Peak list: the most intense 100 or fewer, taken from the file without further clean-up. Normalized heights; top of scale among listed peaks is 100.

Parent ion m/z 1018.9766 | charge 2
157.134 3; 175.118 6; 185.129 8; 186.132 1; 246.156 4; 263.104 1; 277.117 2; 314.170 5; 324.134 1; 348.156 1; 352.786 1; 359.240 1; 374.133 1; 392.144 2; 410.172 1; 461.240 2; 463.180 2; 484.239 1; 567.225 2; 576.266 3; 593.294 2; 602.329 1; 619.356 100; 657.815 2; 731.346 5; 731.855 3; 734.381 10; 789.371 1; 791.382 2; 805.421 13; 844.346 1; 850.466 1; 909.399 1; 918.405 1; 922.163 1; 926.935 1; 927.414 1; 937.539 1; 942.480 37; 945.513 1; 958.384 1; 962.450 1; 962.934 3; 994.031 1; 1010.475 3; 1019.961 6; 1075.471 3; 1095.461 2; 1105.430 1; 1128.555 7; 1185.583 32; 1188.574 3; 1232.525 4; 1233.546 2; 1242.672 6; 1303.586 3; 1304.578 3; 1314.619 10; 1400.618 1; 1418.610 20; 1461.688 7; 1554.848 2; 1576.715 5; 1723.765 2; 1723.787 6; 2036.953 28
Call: LAEFDFEGWHADPYIAR
Probability: 0.99
Also possible: none found
Molecular formula: C96H129N23O27
Calculated monoisotopic mass: 2035.9428 Da
Error: -2.1 ppm
Explained intensity: 86%
Fragment annotation: 157.134 [a2] | 175.118 [y1] | 185.129 [b2] | 186.132 [b2 13C] | 246.156 [y2] | 263.104 [int(FD)] | 277.117 [int(EF)] | 314.170 [b3] | 348.156 [int(AEF)] | 359.240 [y3] | 374.133 [int(EFD-H2O)] | 392.144 [int(EFD)] | 410.172 [int(FDF)] | 461.240 [b4] | 463.180 [int(AEFD)] | 576.266 [b5] | 593.294 [y10++] | 602.329 [y5-NH3] | 619.356 [y5] | 657.815 [y11++] | 731.346 [y12++] | 731.855 [y12++ 13C] | 734.381 [y6] | 805.421 [y7] | 909.399 [b8] | 918.405 [y15-NH3++] | 942.480 [y8] | 1010.475 [precursor-NH3++] | 1128.555 [y9] | 1185.583 [y10] | 1232.525 [b10] | 1303.586 [b11] | 1314.619 [y11] | 1418.610 [b12] | 1461.688 [y12] | 1576.715 [y13] | 1723.787 [y14] | 2036.953 [precursor]

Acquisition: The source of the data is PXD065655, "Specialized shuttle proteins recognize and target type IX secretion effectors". Taxon: Flavobacterium johnsoniae. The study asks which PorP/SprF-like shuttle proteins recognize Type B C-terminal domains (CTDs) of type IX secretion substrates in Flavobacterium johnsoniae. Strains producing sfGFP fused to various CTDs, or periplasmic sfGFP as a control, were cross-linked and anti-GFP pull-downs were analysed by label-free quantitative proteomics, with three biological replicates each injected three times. The sample: strain: CJ1827 (streptomycin-resistant derivative of ATCC 17061); material: cell lysate; medium: Casitone Yeast Extract (CYE); extract: anti-GFP co-immunoprecipitation after DSSO cross-linking. The enzyme used for digestion was trypsin. MS instrument: Q Exactive Plus. Fragment peaks have been charge-reduced to 1+ wherever their charge could be determined.